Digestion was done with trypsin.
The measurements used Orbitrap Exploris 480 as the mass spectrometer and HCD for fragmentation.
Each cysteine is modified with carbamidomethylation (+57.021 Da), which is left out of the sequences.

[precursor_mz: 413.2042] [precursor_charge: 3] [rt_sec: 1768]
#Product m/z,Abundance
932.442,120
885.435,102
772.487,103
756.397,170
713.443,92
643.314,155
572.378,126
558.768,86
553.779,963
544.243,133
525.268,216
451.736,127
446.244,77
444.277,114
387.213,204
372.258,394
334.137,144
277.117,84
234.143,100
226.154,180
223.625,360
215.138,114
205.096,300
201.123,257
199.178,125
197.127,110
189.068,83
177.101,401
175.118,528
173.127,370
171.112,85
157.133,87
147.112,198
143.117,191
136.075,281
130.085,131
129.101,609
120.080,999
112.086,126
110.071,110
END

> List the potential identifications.
* MGFELVDRDR	0.99

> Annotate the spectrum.
- y1, 175.118
- y3, 446.244
- y3++, 223.625
- y6++, 387.213
- y7++, 451.736
- y8++, 525.268
- y9++, 553.779
- b2, 189.068
- y4-NH3, 544.243
- y5-NH3, 643.314
- y6-NH3, 756.397
- y7-NH3, 885.435
- int GF-CO, 177.101
- int GF, 205.096
- int FE, 277.117
- int GFE, 334.137
- immonium R-NH3, 112.086
- immonium F, 120.080